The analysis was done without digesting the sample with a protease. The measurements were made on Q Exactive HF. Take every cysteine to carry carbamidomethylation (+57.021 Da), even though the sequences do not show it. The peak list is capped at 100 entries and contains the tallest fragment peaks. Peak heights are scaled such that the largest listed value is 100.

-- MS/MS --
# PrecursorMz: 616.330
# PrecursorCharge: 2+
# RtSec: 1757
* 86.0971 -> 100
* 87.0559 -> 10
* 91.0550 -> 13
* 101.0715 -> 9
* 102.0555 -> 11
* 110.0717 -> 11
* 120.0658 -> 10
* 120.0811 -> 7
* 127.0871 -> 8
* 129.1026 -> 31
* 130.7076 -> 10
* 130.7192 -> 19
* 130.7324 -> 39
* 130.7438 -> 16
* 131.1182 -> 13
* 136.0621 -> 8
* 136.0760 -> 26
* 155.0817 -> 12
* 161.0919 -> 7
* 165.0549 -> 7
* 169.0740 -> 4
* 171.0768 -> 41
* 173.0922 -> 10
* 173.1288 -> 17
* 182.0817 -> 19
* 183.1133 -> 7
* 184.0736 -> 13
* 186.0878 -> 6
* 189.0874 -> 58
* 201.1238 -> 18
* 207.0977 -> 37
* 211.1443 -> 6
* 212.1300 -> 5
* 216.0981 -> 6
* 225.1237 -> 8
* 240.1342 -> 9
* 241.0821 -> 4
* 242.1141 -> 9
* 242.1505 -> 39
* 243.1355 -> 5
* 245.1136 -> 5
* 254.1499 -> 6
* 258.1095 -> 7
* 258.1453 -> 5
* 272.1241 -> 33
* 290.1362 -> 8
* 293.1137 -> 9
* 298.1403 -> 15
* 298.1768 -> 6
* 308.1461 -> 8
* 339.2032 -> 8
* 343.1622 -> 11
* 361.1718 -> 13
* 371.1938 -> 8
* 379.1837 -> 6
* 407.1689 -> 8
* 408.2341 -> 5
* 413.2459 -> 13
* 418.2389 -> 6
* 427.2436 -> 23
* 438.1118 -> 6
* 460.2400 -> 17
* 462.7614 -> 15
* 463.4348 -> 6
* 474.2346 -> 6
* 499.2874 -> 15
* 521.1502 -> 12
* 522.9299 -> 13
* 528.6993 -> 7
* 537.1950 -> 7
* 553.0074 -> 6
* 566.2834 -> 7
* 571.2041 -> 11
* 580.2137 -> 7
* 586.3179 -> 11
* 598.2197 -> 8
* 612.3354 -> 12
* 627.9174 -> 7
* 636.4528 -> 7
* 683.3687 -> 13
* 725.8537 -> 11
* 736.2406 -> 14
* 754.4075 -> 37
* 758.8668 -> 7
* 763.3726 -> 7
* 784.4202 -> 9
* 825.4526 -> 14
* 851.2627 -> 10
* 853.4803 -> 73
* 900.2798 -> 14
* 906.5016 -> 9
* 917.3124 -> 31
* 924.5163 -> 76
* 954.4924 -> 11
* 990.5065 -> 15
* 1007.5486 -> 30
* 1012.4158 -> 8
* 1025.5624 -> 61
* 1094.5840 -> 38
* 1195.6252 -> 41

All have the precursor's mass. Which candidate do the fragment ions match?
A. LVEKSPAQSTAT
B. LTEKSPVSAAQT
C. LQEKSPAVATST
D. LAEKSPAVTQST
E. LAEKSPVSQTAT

LQEKSPAVATST, labeled C.

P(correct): 99%
What each peak is: {"y(1)": 120.0658, "y(2)": 207.0977, "y(3)": 308.1461, "y(4)": 379.1837, "y(10)": 990.5065, "b(2)": 242.1505, "b(3)": 371.1938, "b(4)": 499.2874, "b(5)": 586.3179, "b(6)": 683.3687, "b(7)": 754.4075, "b(8)": 853.4803, "b(8)²⁺": 427.2436, "b(9)": 924.5163, "b(9)²⁺": 462.7614, "b(10)": 1025.5624, "y(1)-H2O": 102.0555, "y(2)-H2O": 189.0874, "y(3)-H2O": 290.1362, "y(4)-H2O": 361.1718, "y(5)-H2O": 460.2400, "b(2)-NH3": 225.1237, "b(8)-H2O²⁺": 418.2389, "b(9)-H2O": 906.5016, "b(10)-H2O": 1007.5486, "b(11)-H2O": 1094.5840, "AT-H2O internal": 155.0817, "AT internal": 173.0922, "EK-H2O internal": 240.1342, "QE internal": 258.1095, "EK internal": 258.1453, "PAVA internal": 339.2032, "imm. L/I": 86.0971, "imm. Q": 101.0715}